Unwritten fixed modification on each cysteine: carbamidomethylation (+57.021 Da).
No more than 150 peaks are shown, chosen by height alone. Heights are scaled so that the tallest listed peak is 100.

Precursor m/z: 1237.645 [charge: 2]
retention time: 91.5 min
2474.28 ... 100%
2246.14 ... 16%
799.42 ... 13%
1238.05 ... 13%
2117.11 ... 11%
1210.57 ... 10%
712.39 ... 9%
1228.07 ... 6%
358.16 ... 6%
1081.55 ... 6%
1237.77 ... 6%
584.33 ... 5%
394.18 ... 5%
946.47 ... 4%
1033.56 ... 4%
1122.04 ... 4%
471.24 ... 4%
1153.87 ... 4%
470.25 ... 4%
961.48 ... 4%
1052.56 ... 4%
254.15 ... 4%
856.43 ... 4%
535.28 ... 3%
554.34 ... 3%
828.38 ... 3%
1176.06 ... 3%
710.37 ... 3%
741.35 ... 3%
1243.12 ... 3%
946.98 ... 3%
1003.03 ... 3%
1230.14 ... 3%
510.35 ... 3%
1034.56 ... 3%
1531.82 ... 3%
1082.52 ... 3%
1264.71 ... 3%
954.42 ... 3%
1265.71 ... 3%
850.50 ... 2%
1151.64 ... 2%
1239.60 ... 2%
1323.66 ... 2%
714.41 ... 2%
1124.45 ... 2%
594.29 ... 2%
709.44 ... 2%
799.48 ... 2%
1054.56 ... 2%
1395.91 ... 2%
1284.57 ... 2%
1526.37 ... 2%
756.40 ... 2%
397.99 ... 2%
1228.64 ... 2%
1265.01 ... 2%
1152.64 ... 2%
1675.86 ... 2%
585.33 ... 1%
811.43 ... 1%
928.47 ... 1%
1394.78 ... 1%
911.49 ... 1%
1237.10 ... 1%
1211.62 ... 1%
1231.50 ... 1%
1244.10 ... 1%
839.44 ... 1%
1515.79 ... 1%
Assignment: DIELIQSGPVVIEPGVSFSISCK
P(correct): 0.99
Intensity explained: 63%
Peak assignments: 254.15 is internal GPV, 358.16 is b3, 394.18 is y3, 471.24 is b4, 584.33 is b5, 585.33 is b5 13C, 594.29 is y5, 712.39 is b6, 741.35 is y6, 799.42 is b7, 828.38 is y7, 856.43 is b8, 1052.56 is b10, 1081.55 is y10, 1151.64 is b11, 1152.64 is b11 13C, 1210.57 is y11, 1228.64 is precursor-H2O^2, 1264.71 is b12, 1265.71 is b12 13C, 1323.66 is y12, 1675.86 is y16, 2117.11 is y20, 2246.14 is y21, 2474.28 is precursor

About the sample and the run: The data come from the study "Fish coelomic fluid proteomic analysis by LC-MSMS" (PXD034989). Enzyme: trypsin. Note that the instrument was timsTOF Pro.